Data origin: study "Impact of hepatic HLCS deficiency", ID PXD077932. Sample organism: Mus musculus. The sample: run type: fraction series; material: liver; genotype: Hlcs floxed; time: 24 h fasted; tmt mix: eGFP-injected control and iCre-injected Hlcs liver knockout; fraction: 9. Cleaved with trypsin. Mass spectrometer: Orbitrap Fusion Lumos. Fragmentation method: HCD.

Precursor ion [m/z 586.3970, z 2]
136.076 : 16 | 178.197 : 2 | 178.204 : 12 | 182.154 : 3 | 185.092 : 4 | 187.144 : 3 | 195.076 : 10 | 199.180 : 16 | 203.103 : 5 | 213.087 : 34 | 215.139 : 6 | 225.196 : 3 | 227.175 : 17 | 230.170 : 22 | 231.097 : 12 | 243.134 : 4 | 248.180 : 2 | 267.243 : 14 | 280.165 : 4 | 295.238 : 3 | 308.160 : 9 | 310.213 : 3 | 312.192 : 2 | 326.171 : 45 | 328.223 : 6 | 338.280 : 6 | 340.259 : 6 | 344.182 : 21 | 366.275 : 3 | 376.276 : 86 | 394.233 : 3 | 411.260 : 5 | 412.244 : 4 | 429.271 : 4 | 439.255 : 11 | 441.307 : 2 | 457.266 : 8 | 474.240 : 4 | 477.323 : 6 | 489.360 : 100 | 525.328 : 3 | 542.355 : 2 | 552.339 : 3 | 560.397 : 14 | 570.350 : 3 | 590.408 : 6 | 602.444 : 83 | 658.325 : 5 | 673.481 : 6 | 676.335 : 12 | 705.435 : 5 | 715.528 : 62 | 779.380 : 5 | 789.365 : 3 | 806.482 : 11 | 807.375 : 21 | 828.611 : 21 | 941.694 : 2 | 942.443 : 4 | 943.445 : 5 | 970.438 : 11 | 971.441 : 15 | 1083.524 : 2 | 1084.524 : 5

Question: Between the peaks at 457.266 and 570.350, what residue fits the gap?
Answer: The residue matching the gap of 113.084 is leucine or isoleucine (L/I), residue mass 113.084.

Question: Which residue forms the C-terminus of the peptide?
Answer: Residue: lysine (K).

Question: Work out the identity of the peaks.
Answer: 376.28 y1, 489.36 y2, 602.44 y3, 715.53 y4, 828.61 y5, 941.69 y6, 231.10 b2, 344.18 b3, 457.27 b4, 570.35 b5, 213.09 b2-H2O, 326.17 b3-H2O, 439.26 b4-H2O, 552.34 b5-H2O, 203.10 a2, 429.27 a4, 542.36 a5, 187.14 internal-TL-CO, 199.18 internal-LL-CO, 215.14 internal-TL, 227.18 internal-LL, 310.21 internal-TLL-H2O, 328.22 internal-TLL, 340.26 internal-LLL, 441.31 internal-TLLL, 230.17 whole tag

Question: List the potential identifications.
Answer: ETLLLLLK[+229.1629] - firm